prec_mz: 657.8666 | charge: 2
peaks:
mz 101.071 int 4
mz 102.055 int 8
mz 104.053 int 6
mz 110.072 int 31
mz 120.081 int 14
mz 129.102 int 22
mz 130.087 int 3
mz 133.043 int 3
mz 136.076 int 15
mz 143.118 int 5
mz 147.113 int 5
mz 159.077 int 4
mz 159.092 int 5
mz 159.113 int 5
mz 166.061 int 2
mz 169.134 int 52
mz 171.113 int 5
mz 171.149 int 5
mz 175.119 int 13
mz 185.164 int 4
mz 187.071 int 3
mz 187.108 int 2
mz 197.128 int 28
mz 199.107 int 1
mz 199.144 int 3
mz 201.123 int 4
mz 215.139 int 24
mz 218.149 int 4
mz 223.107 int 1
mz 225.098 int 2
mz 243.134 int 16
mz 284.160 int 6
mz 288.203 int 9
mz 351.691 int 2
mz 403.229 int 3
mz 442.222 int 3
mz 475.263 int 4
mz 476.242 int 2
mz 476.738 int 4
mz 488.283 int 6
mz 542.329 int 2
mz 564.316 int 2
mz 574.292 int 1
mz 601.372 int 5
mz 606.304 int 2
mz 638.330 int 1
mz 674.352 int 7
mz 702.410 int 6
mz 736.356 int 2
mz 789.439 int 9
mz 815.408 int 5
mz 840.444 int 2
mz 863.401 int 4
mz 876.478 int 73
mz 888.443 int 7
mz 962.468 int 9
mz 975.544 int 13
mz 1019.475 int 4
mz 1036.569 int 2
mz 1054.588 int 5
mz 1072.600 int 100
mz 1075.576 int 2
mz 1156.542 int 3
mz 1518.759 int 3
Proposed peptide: LEPVSSTLAELR [0.99]
PTMs: none
Formula: C57H99N15O20
Monoisotopic mass: 1313.7191 Da
Precursor mass error: -0.3 ppm
Matched intensity: 63%
Bond coverage: 9 of 11
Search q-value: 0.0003
Precursor neutral mass: 1313.719 Da
Fragment matches: 102.055 E immonium, 159.113 int VS-CO, 169.134 int PV-CO, 175.119 y1, 187.108 int VS, 197.128 int PV, 215.139 a2, 243.134 b2, 284.160 int PVS, 288.203 y2, 488.283 y4, 601.372 y5, 702.410 y6, 789.439 y7, 876.478 y8, 975.544 y9, 1054.588 y10-H2O, 1072.600 y10

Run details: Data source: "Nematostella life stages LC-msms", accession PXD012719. The specimen is from Nematostella vectensis. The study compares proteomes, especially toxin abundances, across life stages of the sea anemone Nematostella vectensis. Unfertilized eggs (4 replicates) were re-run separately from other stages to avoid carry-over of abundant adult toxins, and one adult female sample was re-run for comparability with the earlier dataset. Protease for the digest: trypsin. What were the spectra measured on? Q Exactive. Fragments with a clear isotope pattern were recalculated as singly charged ions.